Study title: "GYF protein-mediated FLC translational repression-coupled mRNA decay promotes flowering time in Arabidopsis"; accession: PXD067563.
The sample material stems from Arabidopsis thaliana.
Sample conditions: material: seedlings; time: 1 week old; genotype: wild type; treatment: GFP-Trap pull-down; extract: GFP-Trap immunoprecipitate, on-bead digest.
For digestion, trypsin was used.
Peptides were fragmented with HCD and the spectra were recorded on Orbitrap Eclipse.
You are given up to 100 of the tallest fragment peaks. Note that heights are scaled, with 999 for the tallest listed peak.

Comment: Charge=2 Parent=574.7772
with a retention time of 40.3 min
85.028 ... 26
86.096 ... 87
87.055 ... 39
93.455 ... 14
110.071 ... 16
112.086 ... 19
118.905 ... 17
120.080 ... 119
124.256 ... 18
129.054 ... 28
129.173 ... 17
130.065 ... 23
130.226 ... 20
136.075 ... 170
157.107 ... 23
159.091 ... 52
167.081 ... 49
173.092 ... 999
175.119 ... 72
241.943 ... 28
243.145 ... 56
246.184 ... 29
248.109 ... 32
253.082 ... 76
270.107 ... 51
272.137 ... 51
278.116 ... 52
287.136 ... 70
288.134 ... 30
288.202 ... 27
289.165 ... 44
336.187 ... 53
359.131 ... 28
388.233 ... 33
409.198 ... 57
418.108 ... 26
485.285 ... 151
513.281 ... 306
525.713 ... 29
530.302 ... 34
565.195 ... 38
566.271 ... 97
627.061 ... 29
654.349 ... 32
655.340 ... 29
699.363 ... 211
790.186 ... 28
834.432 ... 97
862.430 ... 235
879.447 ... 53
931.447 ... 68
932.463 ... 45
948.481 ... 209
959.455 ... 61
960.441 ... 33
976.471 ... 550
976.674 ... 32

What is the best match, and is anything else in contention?
RLQDWYNPG
Reliability: 0.95
Alternatives: none found

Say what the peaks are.
173.092 (y2); 976.471 (b7); 513.281 (b4); 862.430 (b6); 699.363 (b5); 948.481 (a7); 136.075 (immonium Y); 485.285 (a4); 566.271 (parent-NH3^2); 834.432 (a6); 86.096 (immonium L/I); 287.136 (y3); 959.455 (b7-NH3); 278.116 (YN internal); 159.091 (immonium W); 270.107 (y3-NH3); 87.055 (immonium N); 112.086 (immonium R-NH3)

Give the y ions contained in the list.
y2 and y3.